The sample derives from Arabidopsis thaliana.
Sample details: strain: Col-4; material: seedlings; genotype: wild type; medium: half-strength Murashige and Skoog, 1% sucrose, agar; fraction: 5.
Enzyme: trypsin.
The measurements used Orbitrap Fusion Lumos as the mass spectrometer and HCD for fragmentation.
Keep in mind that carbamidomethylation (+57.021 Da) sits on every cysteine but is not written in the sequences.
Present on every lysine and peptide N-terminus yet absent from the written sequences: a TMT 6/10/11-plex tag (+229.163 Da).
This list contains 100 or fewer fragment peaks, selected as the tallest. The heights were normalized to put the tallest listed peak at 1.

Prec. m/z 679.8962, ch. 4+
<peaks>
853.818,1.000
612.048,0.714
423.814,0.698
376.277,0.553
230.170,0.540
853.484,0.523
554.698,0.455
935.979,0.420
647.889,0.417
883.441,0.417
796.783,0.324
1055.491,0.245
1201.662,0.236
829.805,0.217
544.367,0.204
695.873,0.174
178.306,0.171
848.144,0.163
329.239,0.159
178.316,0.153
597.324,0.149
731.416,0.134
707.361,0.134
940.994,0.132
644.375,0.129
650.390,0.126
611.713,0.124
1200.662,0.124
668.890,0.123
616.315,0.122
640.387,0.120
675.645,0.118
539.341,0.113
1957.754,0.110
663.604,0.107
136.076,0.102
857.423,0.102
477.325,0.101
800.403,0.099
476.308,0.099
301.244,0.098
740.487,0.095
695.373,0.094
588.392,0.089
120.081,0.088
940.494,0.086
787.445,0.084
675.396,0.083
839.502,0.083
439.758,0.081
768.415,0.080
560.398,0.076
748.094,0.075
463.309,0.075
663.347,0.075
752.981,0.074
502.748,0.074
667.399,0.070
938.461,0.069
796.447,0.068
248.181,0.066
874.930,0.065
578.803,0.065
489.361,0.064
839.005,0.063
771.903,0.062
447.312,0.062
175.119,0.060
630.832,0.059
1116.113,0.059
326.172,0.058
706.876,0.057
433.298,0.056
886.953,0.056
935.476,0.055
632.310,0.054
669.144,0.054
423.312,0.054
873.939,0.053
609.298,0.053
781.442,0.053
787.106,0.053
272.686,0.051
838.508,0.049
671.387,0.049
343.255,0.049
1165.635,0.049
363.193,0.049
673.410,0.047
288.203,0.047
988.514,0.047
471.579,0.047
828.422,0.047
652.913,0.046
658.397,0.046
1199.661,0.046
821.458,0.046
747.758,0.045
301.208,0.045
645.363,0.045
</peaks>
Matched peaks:
immonium F: 120.081
immonium Y: 136.076
whole tag: 230.170
a1: 301.244
b1: 329.239
y1: 376.277
y3++: 423.814
b2: 476.308
y8+++: 554.698
y6++: 588.392
y10+++: 612.048
y11+++: 650.390
y7++: 652.913
parent-H2O++++: 675.396
parent-NH3++++: 675.645
b8++: 706.876
y13+++: 747.758
y13+++ 13C: 748.094
b4: 768.415
y14+++: 796.783
b5: 883.441
b12++: 935.979
b7: 1055.491
Suggested sequence: VFYEDGDKETLDLKK
Certainty: 98%
Mods: only the fixed ones; Molecular formula: C113[13C]16H206N22[15N]4O36; Monoisotopic mass: 2715.5506 Da; Error: +1.9 ppm; Explained intensity: 41%; Cleavages seen: 9 of 14; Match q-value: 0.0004